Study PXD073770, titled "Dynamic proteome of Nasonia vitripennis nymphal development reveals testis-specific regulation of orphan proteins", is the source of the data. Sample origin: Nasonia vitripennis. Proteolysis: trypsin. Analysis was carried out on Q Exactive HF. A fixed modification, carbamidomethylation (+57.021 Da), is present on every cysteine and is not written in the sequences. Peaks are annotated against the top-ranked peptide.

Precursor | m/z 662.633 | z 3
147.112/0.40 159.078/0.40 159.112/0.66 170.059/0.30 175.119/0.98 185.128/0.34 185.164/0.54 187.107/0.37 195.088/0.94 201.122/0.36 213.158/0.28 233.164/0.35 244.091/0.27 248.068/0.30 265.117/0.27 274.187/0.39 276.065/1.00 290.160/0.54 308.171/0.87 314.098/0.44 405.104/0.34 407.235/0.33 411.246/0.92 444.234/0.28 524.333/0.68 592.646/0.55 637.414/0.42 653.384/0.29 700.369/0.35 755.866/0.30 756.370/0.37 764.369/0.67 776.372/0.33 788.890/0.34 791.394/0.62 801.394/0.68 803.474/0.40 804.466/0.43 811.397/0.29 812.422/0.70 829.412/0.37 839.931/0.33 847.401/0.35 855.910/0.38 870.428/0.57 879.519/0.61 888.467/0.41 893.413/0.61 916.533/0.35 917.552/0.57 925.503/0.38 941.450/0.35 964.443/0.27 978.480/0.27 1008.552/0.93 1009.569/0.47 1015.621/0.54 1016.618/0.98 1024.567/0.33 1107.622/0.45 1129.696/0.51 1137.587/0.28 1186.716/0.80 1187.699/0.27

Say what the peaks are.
[(175.119, "y(1) +R"), (274.187, "y(2) +V"), (411.246, "y(3) +H"), (524.333, "y(4) +L"), (637.414, "y(5) +L"), (879.519, "y(7) +NQ"), (1008.552, "y(8) +E"), (1107.622, "y(9) +V"), (755.866, "y(12)²⁺ +CDQ"), (791.394, "y(13)²⁺ +A"), (855.910, "y(14)²⁺ +E"), (276.065, "b(2) +DC"), (405.104, "b(3) +E"), (847.401, "y(14)-NH3²⁺"), (248.068, "a(2)"), (756.370, "y(12)²⁺ isotope")]

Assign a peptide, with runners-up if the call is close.
DCEACDQVENQLLHVR [confident, 99%]